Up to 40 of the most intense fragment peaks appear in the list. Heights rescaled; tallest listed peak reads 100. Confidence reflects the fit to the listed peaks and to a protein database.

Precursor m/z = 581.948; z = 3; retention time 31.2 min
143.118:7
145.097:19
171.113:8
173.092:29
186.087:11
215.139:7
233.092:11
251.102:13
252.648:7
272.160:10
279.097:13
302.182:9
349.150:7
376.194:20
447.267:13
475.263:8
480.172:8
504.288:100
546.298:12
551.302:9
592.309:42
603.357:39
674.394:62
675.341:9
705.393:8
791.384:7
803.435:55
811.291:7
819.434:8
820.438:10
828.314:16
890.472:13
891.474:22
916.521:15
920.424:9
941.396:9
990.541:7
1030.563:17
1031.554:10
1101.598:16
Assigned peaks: 504.288 (y5) | 674.394 (y7) | 803.435 (y8) | 603.357 (y6) | 1030.563 (y10) | 1101.598 (y11) | 828.314 (b7) | 916.521 (y9) | 279.097 (b2) | 447.267 (y4) | 251.102 (a2) | 186.087 (int AN) | 302.182 (y6²⁺) | 941.396 (b8) | 551.302 (y11²⁺) | 480.172 (b4) | 171.113 (int AV) | 143.118 (int AV-CO) | 349.150 (int NYA) | 811.291 (b7-NH3) | 252.648 (y5²⁺)
Best candidate: YDSNYANIEAVGGSRK
Certainty: near certain, 99%
Modifications: none
Calculated mass: 1742.8224 Da
Share of listed intensity explained: 63%
Bond coverage: 10 of 15
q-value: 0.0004
Precursor neutral mass: 1742.822 Da
Order not shown by the fragments: Y1-D2, S3-N4, G13-K16

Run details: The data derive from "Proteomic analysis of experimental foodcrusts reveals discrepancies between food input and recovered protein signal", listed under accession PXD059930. Protein digestion was performed with trypsin. Fragmentation by HCD; spectra measured on Orbitrap Fusion.